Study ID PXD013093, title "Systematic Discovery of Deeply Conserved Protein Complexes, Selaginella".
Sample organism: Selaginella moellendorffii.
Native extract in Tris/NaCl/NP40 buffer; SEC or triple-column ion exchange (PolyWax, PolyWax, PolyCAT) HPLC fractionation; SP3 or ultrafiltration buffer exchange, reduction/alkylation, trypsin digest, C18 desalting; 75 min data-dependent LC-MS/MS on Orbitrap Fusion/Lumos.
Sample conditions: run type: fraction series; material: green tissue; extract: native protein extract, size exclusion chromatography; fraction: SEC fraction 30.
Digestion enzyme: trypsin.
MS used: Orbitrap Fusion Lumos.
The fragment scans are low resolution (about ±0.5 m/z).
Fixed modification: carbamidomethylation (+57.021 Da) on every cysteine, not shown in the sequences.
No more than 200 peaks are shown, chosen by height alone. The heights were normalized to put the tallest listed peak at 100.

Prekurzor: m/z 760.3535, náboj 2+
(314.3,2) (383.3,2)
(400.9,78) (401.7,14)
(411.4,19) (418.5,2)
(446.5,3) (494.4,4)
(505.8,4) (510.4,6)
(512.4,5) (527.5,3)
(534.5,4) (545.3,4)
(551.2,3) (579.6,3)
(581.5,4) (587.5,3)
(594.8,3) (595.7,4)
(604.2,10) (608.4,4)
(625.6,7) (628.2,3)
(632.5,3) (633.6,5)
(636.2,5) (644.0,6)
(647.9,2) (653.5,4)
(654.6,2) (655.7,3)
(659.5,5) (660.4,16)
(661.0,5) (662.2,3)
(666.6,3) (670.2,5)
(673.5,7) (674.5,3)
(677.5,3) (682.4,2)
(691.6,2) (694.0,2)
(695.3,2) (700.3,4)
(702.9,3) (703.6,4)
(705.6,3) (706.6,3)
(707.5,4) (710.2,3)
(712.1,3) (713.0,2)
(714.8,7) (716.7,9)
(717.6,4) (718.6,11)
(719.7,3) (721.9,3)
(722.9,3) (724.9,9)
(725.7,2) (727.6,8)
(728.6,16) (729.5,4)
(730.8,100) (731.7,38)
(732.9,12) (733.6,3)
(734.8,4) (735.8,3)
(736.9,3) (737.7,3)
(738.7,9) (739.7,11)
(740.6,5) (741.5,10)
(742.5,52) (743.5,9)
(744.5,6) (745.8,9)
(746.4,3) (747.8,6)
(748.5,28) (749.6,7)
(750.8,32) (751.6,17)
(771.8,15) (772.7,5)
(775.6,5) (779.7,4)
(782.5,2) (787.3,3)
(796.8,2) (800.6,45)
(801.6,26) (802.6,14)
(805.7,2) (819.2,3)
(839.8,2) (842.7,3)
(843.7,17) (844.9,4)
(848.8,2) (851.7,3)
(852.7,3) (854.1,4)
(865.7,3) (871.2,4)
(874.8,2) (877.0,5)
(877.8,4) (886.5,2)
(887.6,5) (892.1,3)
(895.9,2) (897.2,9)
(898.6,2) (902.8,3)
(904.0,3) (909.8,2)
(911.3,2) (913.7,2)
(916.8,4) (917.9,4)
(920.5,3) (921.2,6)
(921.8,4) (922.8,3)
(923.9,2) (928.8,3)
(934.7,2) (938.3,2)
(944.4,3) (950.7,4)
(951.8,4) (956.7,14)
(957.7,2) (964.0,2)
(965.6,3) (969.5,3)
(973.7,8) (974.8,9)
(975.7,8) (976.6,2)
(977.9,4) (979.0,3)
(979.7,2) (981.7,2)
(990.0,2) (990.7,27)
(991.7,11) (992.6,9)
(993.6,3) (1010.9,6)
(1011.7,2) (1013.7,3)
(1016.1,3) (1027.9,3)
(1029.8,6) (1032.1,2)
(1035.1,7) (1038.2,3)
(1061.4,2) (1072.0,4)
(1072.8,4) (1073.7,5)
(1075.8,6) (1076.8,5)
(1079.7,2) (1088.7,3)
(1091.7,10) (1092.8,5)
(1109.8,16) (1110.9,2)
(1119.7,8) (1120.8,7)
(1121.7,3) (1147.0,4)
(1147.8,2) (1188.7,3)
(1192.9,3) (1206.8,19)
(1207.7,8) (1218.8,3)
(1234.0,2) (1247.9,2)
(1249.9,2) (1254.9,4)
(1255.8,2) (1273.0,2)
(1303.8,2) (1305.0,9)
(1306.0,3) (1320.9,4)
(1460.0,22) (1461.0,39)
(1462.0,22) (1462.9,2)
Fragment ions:
411.4 → y3 +YTK
510.4 → y4 +V
581.5 → y5 +A
728.6 → y6 +M(+15.99)
843.7 → y7 +D
990.7 → y8 +F
1119.7 → y9 +E
1206.8 → y10 +S
604.2 → y10++
314.3 → b3 +EAL
677.5 → b6 +SEF
1109.8 → b10
973.7 → y8-NH3
1091.7 → b10-H2O
729.5 → y6 iso1
991.7 → y8 iso1
1092.8 → b10-H2O iso1
1110.9 → b10 iso1
1207.7 → y10 iso1
Rank 1: EALSEFDM(+15.99)AVYTK [confident, 99%]
Mods: oxidation on M8 | Chemical formula: C67H102N14O24S | Monoisotopic mass: 1518.6912 Da | Error: +0.8 ppm | Explained intensity: 14% | Bond coverage: 8 of 12 | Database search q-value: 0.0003 | Observed mass: 1518.692 Da | Residues the ladder does not order: E1-L3, Y11-K13